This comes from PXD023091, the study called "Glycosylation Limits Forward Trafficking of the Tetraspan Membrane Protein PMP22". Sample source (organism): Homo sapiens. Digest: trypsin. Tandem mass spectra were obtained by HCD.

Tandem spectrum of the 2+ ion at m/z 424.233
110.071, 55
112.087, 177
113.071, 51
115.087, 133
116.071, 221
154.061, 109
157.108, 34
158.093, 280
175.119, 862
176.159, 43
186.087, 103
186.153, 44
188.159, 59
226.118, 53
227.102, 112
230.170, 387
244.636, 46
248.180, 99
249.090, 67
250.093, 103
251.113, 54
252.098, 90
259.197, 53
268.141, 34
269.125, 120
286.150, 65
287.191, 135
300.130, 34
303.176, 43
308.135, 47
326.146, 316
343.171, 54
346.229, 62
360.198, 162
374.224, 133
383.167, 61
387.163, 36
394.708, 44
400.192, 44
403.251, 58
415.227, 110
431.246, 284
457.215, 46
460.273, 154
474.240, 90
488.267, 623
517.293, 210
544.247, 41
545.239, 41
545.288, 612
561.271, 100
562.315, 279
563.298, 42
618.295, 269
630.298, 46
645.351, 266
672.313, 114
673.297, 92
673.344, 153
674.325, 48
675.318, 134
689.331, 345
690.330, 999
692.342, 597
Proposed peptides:
  [TMT6plex]-GSGGGQR - 99%
Modified residues: a TMT 6/10/11-plex tag on the N-terminus | Chemical formula: C30[13C]4H59N12[15N]O12 | Explained intensity: 51% | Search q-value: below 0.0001
Fragment matches: imm. R-NH3 = 112.087; y1-H2O = 157.108; y1-NH3 = 158.093; y1 = 175.119; intact tag = 230.170; a1 = 259.197; y2-NH3 = 286.150; b1 = 287.191; int(GGGQ) = 300.130; y2 = 303.176; y3-NH3 = 343.171; a2 = 346.229; y3 = 360.198; b2 = 374.224; y4-NH3 = 400.192; a3 = 403.251; parent-H2O++ = 415.227; b3 = 431.246; y5-NH3 = 457.215; a4 = 460.273; y5 = 474.240; b4 = 488.267; a5 = 517.293; y6-NH3 = 544.247; b5 = 545.288; y6 = 561.271; a6 = 645.351; b6 = 673.344